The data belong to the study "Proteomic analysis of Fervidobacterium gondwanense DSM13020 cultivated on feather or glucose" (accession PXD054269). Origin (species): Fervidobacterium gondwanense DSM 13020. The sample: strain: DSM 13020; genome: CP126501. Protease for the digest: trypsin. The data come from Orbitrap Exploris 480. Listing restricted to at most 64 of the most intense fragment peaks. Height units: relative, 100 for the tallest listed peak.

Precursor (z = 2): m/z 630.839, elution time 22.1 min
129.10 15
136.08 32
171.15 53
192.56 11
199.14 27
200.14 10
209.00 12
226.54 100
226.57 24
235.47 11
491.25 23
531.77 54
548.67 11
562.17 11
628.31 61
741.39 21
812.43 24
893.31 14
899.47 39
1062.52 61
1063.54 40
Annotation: 491.25 [y5] | 628.31 [y6] | 741.39 [y7] | 812.43 [y8] | 899.47 [y9] | 1062.52 [y10] | 531.77 [y10^2] | 199.14 [b2] | 171.15 [a2] | 136.08 [imm Y]
Interpretation: VVYSALHGTGTR
Confidence in the match: 99%
Close rivals: none
Mods: none
Formula: C55H89N17O17
Calculated monoisotopic mass: 1259.6622 Da
Explained intensity: 60%
Bond coverage: 6 of 11
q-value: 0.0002
Taxon: Fervidobacterium gondwanense
Measured neutral mass: 1259.663 Da
Order not shown by the fragments: G8-R12